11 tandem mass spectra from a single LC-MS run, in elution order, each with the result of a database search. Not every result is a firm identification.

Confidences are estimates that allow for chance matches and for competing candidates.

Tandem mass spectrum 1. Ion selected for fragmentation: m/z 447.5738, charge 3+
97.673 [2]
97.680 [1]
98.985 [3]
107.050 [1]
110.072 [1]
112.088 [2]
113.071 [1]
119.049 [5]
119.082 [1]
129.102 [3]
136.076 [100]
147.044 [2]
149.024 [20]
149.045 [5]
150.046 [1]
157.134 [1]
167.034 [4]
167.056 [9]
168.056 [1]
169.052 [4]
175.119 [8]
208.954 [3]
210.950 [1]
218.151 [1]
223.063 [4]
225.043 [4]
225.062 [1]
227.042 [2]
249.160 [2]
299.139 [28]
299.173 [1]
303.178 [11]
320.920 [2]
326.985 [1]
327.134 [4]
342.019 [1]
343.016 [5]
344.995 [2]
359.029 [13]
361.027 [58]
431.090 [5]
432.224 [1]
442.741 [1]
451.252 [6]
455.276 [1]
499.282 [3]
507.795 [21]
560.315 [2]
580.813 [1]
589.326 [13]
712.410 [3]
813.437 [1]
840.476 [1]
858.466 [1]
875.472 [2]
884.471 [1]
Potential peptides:
- YYLANRKEQR, 99%
Calculated mass: 1339.6997 Da
Bond coverage: 7 of 9
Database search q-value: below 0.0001
Observed mass: 1339.700 Da
Fragment assignments:
- 175.119: y1
- 303.178: y2
- 432.224: y3
- 560.315: y4
- 451.252: y7++
- 507.795: y8++
- 589.326: y9++
- 327.134: b2
- 813.437: y6-NH3
- 884.471: y7-NH3
- 442.741: y7-NH3++
- 499.282: y8-NH3++
- 580.813: y9-NH3++
- 299.139: a2
- 299.173: int. LAN
- 455.276: int. LANR
- 112.088: imm R-NH3
- 136.076: imm Y

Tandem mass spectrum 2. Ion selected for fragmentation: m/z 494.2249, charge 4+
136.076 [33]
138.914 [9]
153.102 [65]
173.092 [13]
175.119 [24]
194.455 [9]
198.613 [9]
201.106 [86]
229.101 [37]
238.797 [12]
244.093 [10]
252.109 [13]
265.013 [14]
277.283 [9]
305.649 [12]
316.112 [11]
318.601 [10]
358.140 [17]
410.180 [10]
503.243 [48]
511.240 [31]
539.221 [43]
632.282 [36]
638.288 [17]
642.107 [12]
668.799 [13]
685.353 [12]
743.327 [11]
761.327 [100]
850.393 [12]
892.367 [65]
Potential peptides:
- ASHNEVAEDMTSERQNR, 90%
Calculated mass: 1972.8657 Da
Bond coverage: 5 of 16
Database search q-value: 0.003
Observed mass: 1972.870 Da
Fragment assignments:
- 175.119: y1
- 511.240: y8++
- 668.799: y11++
- 410.180: b4
- 539.221: b5
- 638.288: b6

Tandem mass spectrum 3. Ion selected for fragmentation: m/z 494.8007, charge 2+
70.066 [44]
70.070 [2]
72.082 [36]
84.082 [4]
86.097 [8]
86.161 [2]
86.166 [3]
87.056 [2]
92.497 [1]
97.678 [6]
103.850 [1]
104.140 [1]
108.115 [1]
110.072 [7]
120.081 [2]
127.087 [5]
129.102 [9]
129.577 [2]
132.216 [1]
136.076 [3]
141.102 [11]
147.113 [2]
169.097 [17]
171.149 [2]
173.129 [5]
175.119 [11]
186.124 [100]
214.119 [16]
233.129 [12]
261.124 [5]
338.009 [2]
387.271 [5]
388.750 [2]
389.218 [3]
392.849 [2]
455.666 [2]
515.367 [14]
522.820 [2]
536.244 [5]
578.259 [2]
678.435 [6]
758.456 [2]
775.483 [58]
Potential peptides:
- NVPYKIVR, 99%
Calculated mass: 987.5866 Da
Bond coverage: 5 of 7
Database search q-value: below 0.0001
Observed mass: 987.587 Da
Fragment assignments:
- 175.119: y1
- 387.271: y3
- 515.367: y4
- 678.435: y5
- 775.483: y6
- 214.119: b2
- 758.456: y6-NH3
- 87.056: a1
- 186.124: a2
- 233.129: int. PY-CO
- 261.124: int. PY
- 389.218: int. PYK
- 70.066: imm P
- 72.082: imm V
- 84.082: imm K-NH3
- 86.097: imm L/I
- 136.076: imm Y

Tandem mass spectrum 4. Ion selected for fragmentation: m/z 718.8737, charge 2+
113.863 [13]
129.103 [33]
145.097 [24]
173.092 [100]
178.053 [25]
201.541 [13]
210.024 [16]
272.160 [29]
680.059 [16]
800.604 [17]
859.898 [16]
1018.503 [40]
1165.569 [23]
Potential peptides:
- TAVFGVDKAGETNK, 60%
- anything else, 40%
Observed mass: 1435.733 Da
Fragment assignments:
- 1018.503: y10
- 1165.569: y11
- 173.092: b2
- 272.160: b3
- 129.103: y1-H2O
- 145.097: a2

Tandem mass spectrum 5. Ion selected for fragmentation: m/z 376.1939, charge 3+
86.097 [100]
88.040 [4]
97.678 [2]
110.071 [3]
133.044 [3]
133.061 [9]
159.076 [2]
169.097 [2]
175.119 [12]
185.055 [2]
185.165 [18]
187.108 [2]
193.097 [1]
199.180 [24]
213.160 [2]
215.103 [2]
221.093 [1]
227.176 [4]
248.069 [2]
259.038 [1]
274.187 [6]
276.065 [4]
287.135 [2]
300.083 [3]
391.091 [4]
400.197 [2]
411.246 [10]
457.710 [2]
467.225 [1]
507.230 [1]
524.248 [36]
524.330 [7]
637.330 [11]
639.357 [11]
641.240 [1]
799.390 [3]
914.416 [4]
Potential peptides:
- LVDC[+57.0215]DLHVR, 99%
Calculated mass: 1125.5601 Da
Bond coverage: 7 of 8
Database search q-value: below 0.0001
Observed mass: 1125.560 Da
Fragment assignments:
- 175.119: y1
- 274.187: y2
- 411.246: y3
- 524.330: y4
- 639.357: y5
- 799.390: y6
- 400.197: y6++
- 914.416: y7
- 457.710: y7++
- 213.160: b2
- 185.165: a2
- 187.108: int. VD-CO
- 215.103: int. VD
- 248.069: int. DC[+57.0215]-CO
- 276.065: int. DC[+57.0215]
- 391.091: int. DC[+57.0215]D
- 86.097: imm L/I
- 88.040: imm D
- 110.071: imm H
- 133.044: imm C(cam)

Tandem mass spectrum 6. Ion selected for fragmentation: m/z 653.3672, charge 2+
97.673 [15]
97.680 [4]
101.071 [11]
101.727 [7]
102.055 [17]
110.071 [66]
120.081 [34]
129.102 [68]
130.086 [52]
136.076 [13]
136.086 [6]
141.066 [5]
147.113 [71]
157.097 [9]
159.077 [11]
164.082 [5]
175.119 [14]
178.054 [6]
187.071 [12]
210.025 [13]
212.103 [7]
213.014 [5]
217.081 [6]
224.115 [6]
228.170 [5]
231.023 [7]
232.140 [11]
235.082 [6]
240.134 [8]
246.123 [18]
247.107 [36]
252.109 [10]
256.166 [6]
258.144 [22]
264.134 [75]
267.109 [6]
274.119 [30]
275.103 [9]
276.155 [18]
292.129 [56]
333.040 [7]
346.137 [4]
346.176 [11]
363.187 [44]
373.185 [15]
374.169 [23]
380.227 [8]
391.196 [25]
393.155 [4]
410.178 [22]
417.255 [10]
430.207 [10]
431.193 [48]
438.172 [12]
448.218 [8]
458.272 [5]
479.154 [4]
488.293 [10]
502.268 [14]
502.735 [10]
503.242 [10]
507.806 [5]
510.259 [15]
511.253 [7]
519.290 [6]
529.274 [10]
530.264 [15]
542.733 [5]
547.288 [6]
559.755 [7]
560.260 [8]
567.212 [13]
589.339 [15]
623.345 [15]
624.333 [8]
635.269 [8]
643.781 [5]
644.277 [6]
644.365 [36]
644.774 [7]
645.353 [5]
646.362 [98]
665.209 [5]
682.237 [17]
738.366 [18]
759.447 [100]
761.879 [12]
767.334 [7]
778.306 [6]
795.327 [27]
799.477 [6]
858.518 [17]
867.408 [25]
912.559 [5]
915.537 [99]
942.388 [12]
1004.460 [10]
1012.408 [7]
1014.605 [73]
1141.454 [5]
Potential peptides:
- QYVGVLGTAGKGR, 99%
Calculated mass: 1304.7201 Da
Bond coverage: 10 of 12
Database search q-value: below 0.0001
Observed mass: 1304.720 Da
Fragment assignments:
- 175.119: y1
- 232.140: y2
- 417.255: y4
- 488.293: y5
- 589.339: y6
- 646.362: y7
- 759.447: y8
- 380.227: y8++
- 858.518: y9
- 915.537: y10
- 458.272: y10++
- 1014.605: y11
- 507.806: y11++
- 292.129: b2
- 391.196: b3
- 448.218: b4
- 547.288: b5
- 274.119: b2-H2O
- 275.103: b2-NH3
- 373.185: b3-H2O
- 374.169: b3-NH3
- 430.207: b4-H2O
- 431.193: b4-NH3
- 529.274: b5-H2O
- 530.264: b5-NH3
- 101.071: a1
- 264.134: a2
- 519.290: a5
- 644.365: parent-H2O++
- 129.102: int. VG-CO
- 141.066: int. GT-H2O
- 157.097: int. VG
- 159.077: int. GT
- 256.166: int. VGV
- 136.076: imm Y

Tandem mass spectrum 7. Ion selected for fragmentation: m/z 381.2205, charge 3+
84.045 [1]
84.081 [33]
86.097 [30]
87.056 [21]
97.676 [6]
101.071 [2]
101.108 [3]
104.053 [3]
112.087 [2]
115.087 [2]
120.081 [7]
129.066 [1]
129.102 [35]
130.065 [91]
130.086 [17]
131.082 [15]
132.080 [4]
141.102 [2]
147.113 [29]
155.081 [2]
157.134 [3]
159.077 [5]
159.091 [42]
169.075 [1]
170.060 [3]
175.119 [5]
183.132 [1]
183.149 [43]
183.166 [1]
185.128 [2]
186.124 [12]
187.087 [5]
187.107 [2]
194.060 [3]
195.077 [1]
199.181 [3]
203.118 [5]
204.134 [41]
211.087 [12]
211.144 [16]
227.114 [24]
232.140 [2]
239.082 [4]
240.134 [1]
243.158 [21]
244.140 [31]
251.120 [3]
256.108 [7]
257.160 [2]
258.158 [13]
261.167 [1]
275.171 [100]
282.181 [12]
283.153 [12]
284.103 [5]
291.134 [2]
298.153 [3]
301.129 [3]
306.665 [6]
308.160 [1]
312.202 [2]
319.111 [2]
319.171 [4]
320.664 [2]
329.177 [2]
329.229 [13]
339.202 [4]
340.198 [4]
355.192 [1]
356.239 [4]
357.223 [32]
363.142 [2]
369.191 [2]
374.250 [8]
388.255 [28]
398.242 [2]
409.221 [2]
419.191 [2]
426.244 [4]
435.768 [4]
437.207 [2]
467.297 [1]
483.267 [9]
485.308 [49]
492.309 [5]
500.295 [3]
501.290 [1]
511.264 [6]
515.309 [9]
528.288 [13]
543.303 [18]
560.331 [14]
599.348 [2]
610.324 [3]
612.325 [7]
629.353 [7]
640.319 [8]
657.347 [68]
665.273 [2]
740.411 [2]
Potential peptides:
- SRIWNPIAGK, 99%
Calculated mass: 1140.6404 Da
Bond coverage: 8 of 9
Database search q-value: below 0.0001
Observed mass: 1140.640 Da
Fragment assignments:
- 147.113: y1
- 204.134: y2
- 275.171: y3
- 388.255: y4
- 485.308: y5
- 243.158: y5++
- 599.348: y6
- 244.140: b2
- 357.223: b3
- 543.303: b4
- 657.347: b5
- 329.177: b5++
- 129.102: y1-H2O
- 130.086: y1-NH3
- 186.124: y2-H2O
- 187.107: y2-NH3
- 257.160: y3-H2O
- 227.114: b2-NH3
- 340.198: b3-NH3
- 640.319: b5-NH3
- 320.664: b5-NH3++
- 369.191: b6-NH3++
- 329.229: a3
- 515.309: a4
- 629.353: a5
- 101.071: int. AG-CO
- 129.066: int. AG
- 157.134: int. IA-CO
- 183.149: int. PI-CO
- 185.128: int. IA
- 211.144: int. PI
- 282.181: int. PIA
- 301.129: int. WN
- 339.202: int. PIAG
- 511.264: int. IWNP
- 84.081: imm K-NH3
- 86.097: imm L/I
- 87.056: imm N
- 101.108: imm K
- 112.087: imm R-NH3
- 159.091: imm W

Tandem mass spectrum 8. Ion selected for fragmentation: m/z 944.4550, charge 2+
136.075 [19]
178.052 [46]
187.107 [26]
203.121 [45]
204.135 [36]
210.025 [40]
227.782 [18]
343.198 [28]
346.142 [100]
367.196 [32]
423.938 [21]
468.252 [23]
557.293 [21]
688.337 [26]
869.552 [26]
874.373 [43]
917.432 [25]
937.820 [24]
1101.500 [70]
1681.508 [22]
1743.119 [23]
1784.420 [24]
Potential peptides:
- MVDVKDVPQNMYTYGK, 90%
Calculated mass: 1886.8907 Da
Bond coverage: 6 of 15
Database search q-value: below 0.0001
Observed mass: 1886.895 Da
Fragment assignments:
- 204.135: y2
- 367.196: y3
- 468.252: y4
- 1101.500: y9
- 346.142: b3
- 688.337: b6
- 187.107: y2-NH3
- 203.121: a2
- 343.198: int. DVK
- 136.075: imm Y

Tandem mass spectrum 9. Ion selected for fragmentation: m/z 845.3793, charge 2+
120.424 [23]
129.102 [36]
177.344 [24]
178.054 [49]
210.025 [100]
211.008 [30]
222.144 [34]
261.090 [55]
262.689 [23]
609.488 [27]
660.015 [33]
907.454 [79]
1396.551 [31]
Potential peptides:
- MEMDYLPYTDLNGK, 60%
- anything else, 40%
Observed mass: 1688.744 Da
Fragment assignments:
- 907.454: y8
- 261.090: b2
- 129.102: y1-H2O

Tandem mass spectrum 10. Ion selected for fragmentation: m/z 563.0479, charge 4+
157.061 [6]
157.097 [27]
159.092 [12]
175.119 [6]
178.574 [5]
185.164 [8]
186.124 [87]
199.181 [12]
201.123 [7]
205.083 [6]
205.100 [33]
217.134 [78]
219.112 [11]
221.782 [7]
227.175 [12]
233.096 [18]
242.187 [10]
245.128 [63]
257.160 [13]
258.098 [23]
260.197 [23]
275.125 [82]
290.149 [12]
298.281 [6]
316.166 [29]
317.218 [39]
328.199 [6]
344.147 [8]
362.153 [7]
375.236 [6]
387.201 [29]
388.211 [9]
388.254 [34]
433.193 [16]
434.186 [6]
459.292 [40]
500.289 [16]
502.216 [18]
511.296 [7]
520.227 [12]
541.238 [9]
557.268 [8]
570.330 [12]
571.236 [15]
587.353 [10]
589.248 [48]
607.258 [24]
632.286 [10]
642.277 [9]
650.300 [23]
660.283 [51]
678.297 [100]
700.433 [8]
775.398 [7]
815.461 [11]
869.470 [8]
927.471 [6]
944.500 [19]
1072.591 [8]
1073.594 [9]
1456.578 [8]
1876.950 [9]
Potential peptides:
- HHSASSAPFAALKEDLQAAGKL, 99%
Calculated mass: 2248.1600 Da
Bond coverage: 15 of 21
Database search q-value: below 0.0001
Observed mass: 2248.162 Da
Fragment assignments:
- 260.197: y2
- 317.218: y3
- 388.254: y4
- 459.292: y5
- 587.353: y6
- 700.433: y7
- 815.461: y8
- 944.500: y9
- 1072.591: y10
- 275.125: b2
- 362.153: b3
- 433.193: b4
- 520.227: b5
- 607.258: b6
- 678.297: b7
- 242.187: y2-H2O
- 570.330: y6-NH3
- 927.471: y9-NH3
- 344.147: b3-H2O
- 502.216: b5-H2O
- 589.248: b6-H2O
- 660.283: b7-H2O
- 650.300: a7
- 186.124: int. GK
- 217.134: int. PF-CO
- 219.112: int. FA
- 245.128: int. PF
- 257.160: int. AGK
- 290.149: int. FAA
- 316.166: int. APF
- 328.199: int. AAGK
- 387.201: int. APFA
- 500.289: int. PFAAL
- 1073.594: y10 isotope

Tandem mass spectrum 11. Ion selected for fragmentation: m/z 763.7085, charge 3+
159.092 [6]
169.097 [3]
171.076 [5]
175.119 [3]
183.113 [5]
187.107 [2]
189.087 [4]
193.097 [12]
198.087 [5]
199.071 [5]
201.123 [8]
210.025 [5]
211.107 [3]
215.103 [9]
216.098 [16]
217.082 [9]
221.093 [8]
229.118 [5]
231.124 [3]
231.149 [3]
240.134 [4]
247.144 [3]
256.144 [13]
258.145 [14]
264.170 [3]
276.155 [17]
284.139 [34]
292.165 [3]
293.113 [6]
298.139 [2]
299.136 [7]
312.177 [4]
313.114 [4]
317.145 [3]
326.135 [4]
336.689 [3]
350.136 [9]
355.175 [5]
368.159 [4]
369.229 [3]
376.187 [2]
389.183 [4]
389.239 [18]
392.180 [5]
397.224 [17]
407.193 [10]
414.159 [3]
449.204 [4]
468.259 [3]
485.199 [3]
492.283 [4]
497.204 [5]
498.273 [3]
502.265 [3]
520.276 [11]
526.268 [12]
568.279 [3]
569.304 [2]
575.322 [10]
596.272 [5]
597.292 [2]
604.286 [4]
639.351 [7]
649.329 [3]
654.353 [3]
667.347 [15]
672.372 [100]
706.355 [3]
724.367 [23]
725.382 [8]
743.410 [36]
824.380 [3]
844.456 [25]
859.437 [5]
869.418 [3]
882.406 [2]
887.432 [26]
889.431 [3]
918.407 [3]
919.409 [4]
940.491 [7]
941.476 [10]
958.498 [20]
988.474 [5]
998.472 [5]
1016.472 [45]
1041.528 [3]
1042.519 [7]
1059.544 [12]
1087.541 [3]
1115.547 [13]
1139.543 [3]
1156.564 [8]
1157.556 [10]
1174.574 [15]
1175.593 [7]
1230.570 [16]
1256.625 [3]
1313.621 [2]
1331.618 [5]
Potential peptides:
- KYDLFGYEVDTNTAPWIEK, 99%
Calculated mass: 2288.1001 Da
Bond coverage: 16 of 18
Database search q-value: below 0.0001
Observed mass: 2288.104 Da
Fragment assignments:
- 276.155: y2
- 389.239: y3
- 575.322: y4
- 672.372: y5
- 336.689: y5++
- 743.410: y6
- 844.456: y7
- 958.498: y8
- 1059.544: y9
- 1174.574: y10
- 292.165: b2
- 407.193: b3
- 520.276: b4
- 667.347: b5
- 724.367: b6
- 887.432: b7
- 1016.472: b8
- 1115.547: b9
- 1230.570: b10
- 1331.618: b11
- 258.145: y2-H2O
- 940.491: y8-H2O
- 941.476: y8-NH3
- 1041.528: y9-H2O
- 1042.519: y9-NH3
- 1156.564: y10-H2O
- 1157.556: y10-NH3
- 1256.625: y11-NH3
- 389.183: b3-H2O
- 502.265: b4-H2O
- 649.329: b5-H2O
- 706.355: b6-H2O
- 869.418: b7-H2O
- 264.170: a2
- 492.283: a4
- 639.351: a5
- 859.437: a7
- 988.474: a8
- 1087.541: a9
- 169.097: int. AP
- 187.107: int. VD-CO
- 189.087: int. DT-CO
- 193.097: int. GY-CO
- 198.087: int. TN-H2O
- 199.071: int. DT-H2O
- 201.123: int. DL-CO
- 215.103: int. VD
- 216.098: int. TN
- 217.082: int. DT
- 221.093: int. GY
- 229.118: int. DL
- 256.144: int. PW-CO
- 284.139: int. PW
- 293.113: int. YE
- 299.136: int. TNT-H2O
- 317.145: int. TNT
- 350.136: int. GYE
- 355.175: int. APW
- 368.159: int. FGY
- 376.187: int. DLF
- 392.180: int. YDL
- 397.224: int. PWI
- 449.204: int. GYEV
- 468.259: int. APWI
- 497.204: int. FGYE
- 526.268: int. PWIE
- 159.092: imm W

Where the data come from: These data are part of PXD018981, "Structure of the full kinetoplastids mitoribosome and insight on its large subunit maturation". Organisms in this study: Leishmania tarentolae and Trypanosoma cruzi cruzi. Proteins were digested with trypsin. Which instrument and fragmentation? Q Exactive and HCD.